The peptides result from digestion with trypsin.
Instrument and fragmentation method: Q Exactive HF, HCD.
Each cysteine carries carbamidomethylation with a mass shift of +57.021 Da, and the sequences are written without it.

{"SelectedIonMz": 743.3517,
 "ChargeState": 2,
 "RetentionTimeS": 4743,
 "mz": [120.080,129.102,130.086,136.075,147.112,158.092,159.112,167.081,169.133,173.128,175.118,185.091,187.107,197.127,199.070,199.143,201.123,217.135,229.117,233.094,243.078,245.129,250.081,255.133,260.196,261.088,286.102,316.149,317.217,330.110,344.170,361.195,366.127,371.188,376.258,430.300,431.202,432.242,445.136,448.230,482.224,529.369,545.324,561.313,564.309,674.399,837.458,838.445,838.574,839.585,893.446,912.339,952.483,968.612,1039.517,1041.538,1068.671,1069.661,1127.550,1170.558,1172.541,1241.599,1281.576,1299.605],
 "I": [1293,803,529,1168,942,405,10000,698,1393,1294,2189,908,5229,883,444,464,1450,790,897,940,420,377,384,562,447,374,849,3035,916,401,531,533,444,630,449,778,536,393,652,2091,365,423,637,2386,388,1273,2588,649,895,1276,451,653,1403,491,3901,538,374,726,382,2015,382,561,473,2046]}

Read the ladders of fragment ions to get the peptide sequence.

The precursor appears at m/z 743.3517 with charge 2+; its neutral mass is 1484.689 Da.

Stepping through the y ions from the C-terminus, beginning from water plus a proton (19.018):
y1 175.118: +156.100 = R
y2 361.195: +186.077 = W
y3 448.230: +87.035 = S
y4 561.313: +113.083 = L/I
y5 674.399: +113.086 = L/I
y6 837.458: +163.059 = Y
y7 952.483: +115.025 = D
y8 1039.517: +87.034 = S
y9 1170.558: +131.041 = M
y10 1299.605: +129.047 = E
From the last y ion to the intact peptide (MH+): 186.09 = a gap, perhaps W, or S + V

The b series goes from the N-terminus, and its starting value is a proton (1.007):
b2 187.107: +186.100 = a gap, perhaps S + V
b3 316.149: +129.042 = E

These singly charged ions give only part of the sequence: (186.100 Da)EMSDYLLSWR. L = Leu or Ile.

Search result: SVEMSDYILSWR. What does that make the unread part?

SV weighs 186.100, for the gap of 186.100.
Whole peptide: calculated 1484.697 Da, measured 1484.689.

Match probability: 99%
Marked peaks:
  175.118 y1
  361.195 y2
  448.230 y3
  561.313 y4
  674.399 y5
  837.458 y6
  952.483 y7
  1039.517 y8
  1170.558 y9
  1299.605 y10
  187.107 b2
  316.149 b3
  158.092 y1-NH3
  344.170 y2-NH3
  431.202 y3-NH3
  159.112 a2
  173.128 int(LS-CO)
  201.123 int(LS)
  229.117 int(VE)
  233.094 int(EM-CO)
  243.078 int(EM-H2O)
  261.088 int(EM)
  366.127 int(SDY)
  136.075 imm(Y)